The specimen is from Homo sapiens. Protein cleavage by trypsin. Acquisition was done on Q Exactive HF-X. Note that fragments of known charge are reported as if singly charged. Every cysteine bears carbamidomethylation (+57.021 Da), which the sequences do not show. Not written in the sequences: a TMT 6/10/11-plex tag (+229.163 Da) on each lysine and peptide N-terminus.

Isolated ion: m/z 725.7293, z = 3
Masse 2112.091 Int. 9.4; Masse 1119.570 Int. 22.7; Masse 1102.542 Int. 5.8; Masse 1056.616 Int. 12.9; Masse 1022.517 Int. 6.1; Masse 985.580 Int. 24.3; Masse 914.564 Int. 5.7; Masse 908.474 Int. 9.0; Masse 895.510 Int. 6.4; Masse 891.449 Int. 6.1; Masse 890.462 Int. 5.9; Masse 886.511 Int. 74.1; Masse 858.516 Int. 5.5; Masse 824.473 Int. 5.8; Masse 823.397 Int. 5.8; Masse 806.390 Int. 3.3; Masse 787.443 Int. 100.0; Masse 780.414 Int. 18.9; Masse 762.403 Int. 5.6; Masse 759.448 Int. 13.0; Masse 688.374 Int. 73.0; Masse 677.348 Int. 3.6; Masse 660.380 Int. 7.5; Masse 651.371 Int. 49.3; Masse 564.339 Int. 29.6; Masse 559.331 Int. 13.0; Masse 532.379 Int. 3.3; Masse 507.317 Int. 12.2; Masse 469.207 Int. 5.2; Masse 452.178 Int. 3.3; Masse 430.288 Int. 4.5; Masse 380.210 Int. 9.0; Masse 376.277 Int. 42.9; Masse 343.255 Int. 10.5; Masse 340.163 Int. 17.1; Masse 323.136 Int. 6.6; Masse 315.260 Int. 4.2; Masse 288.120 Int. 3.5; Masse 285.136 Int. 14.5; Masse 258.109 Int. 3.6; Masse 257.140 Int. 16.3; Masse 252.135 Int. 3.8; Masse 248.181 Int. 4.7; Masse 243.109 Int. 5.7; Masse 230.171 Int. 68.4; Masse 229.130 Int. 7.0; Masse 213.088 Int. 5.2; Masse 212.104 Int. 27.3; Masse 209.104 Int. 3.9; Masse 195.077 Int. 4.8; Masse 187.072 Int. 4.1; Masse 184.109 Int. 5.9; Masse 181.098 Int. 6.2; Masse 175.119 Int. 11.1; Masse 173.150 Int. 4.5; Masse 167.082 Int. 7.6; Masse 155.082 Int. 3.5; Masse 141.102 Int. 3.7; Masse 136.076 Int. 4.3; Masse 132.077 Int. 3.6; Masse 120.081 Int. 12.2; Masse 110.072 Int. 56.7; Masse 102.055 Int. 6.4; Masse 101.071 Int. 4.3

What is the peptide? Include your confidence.
LSEEVVVAPNQESGMK, probability 99%

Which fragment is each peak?
mz,ion
101.07,immonium Q
102.06,immonium E
184.11,int PN-CO
212.10,int PN
230.17,cleaved tag
243.11,int NQ
258.11,int QE
315.26,a1
340.16,int PNQ
343.26,b1
376.28,y1
430.29,b2
469.21,int PNQE
507.32,y2
559.33,b3
564.34,y3
651.37,y4
660.38,a4
688.37,b4
759.45,a5
762.40,y5-H2O
780.41,y5
787.44,b5
858.52,a6
886.51,b6
890.46,y6-H2O
891.45,y6-NH3
908.47,y6
985.58,b7
1022.52,y7
1056.62,b8
1102.54,y8-NH3
1119.57,y8